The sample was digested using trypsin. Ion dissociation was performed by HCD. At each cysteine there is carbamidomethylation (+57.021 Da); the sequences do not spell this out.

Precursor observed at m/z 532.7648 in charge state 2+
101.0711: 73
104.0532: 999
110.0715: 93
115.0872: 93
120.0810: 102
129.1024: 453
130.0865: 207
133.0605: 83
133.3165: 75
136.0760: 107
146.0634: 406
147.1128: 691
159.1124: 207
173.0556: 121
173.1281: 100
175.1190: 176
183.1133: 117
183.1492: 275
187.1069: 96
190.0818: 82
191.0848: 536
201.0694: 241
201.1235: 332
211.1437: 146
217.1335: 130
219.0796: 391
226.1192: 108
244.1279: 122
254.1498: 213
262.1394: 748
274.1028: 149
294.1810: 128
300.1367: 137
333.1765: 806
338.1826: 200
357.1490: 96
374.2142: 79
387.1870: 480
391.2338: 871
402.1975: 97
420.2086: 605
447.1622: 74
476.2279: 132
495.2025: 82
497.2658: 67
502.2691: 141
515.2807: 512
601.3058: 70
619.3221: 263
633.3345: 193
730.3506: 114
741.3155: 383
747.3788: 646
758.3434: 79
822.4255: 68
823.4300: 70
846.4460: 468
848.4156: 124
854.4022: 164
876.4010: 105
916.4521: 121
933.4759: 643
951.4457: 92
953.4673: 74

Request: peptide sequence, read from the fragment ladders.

Precursor: m/z 532.7648; charge: 2+; neutral mass: 1063.515 Da.

Here is the y series, read from the C-terminus and starting from water plus a proton (19.018):
y1 147.1128: +128.0950 = K
y2 294.1810: +147.0682 = F
y3 391.2338: +97.0528 = P
y5 633.3345: +242.1007 = possibly N + Q (order not shown)
y6 747.3788: +114.0443 = N
y7 846.4460: +99.0672 = V
y8 933.4759: +87.0299 = S
From the last y ion to the whole peptide (MH+): 131.05 = M

Partial sequence: MSVN[242.1007 Da]PFK.

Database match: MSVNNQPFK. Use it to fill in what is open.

242.1007: NQ, 242.102 by calculation
Whole peptide: calculated 1063.512 Da, measured 1063.515.

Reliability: 99%
Fragment ions: [(101.0711, "Q immonium"), (104.0532, "M immonium"), (120.0810, "F immonium"), (129.1024, "y1-H2O"), (130.0865, "y1-NH3"), (147.1128, "y1"), (159.1124, "internal-SV-CO"), (187.1069, "internal-SV"), (191.0848, "a2"), (201.0694, "b2-H2O"), (219.0796, "b2"), (226.1192, "internal-QP"), (294.1810, "y2"), (300.1367, "b3-H2O"), (357.1490, "internal-NNQ"), (391.2338, "y3"), (502.2691, "y4-NH3"), (633.3345, "y5"), (730.3506, "y6-NH3"), (747.3788, "y6"), (846.4460, "y7"), (916.4521, "y8-NH3"), (933.4759, "y8")]